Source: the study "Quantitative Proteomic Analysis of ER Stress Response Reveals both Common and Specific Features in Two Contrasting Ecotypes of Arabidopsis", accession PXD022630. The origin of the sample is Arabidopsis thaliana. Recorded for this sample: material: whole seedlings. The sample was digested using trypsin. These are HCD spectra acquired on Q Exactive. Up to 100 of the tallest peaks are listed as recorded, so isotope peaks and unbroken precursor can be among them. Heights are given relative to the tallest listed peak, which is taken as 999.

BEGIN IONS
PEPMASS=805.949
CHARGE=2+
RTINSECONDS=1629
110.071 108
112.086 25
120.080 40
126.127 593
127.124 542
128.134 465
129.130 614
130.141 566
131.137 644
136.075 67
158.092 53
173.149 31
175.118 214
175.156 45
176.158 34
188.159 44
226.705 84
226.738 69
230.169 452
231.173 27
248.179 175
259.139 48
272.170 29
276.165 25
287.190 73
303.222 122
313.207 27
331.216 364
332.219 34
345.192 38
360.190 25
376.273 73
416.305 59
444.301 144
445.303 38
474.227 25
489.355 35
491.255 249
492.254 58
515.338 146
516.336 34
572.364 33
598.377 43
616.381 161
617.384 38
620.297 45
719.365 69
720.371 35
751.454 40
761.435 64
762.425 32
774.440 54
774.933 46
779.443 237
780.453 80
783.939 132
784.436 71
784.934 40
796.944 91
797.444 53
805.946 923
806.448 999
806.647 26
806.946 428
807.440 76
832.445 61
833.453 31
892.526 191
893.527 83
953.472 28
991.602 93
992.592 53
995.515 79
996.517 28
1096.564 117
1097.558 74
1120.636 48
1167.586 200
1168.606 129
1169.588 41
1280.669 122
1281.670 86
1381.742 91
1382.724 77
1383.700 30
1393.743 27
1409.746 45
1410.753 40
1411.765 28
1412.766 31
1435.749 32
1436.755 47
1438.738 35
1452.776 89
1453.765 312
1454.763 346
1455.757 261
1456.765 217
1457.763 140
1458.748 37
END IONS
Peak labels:
  175.118 y1 +R
  276.165 y2 +T
  491.255 y5 +GGT
  620.297 y6 +E
  719.365 y7 +V
  360.190 y7²⁺
  832.445 y8 +I
  995.515 y9 +Y
  1096.564 y10 +T
  1167.586 y11 +A
  1280.669 y12 +I
  331.216 b1 +[+229.1629]-T
  444.301 b2 +I
  515.338 b3 +A
  616.381 b4 +T
  779.443 b5 +Y
  892.526 b6 +I
  991.602 b7 +V
  1120.636 b8 +E
  1436.755 b12
  158.092 y1-NH3
  259.139 y2-NH3
  474.227 y5-NH3
  598.377 b4-H2O
  761.435 b5-H2O
  303.222 a1
  416.305 a2
  751.454 a5
  796.944 p-H2O²⁺
  805.946 p²⁺
  112.086 immonium R-NH3
  136.075 immonium Y
  230.169 tag ion
  126.127 tag reporter
  127.124 tag reporter
  128.134 tag reporter
  129.130 tag reporter
  130.141 tag reporter
  131.137 tag reporter
  231.173 tag ion M+1
  332.219 b1 M+1
  445.303 b2 M+1
  492.254 y5 M+1
  516.336 b3 M+1
  617.384 b4 M+1
  720.371 y7 M+1
  762.425 b5-H2O M+1
  780.453 b5 M+1
  797.444 p-H2O²⁺ M+1
  806.448 p²⁺ M+1
  806.946 p²⁺ M+2
  807.440 p²⁺ M+3
  833.453 y8 M+1
  893.527 b6 M+1
  992.592 b7 M+1
  996.517 y9 M+1
  1097.558 y10 M+1
  1168.606 y11 M+1
  1281.670 y12 M+1
Ranked matches: {"[+229.1629]-TIATYIVEGGTTR": "near certain"}
Modifications: a TMT 6/10/11-plex tag on the N-terminus; Chemical formula: C68[13C]4H120N17[15N]O23; Calculated mass: 1609.8878 Da; Share of listed intensity explained: 77%; Observed mass: 1609.883 Da; Termini: one end was not made by the enzyme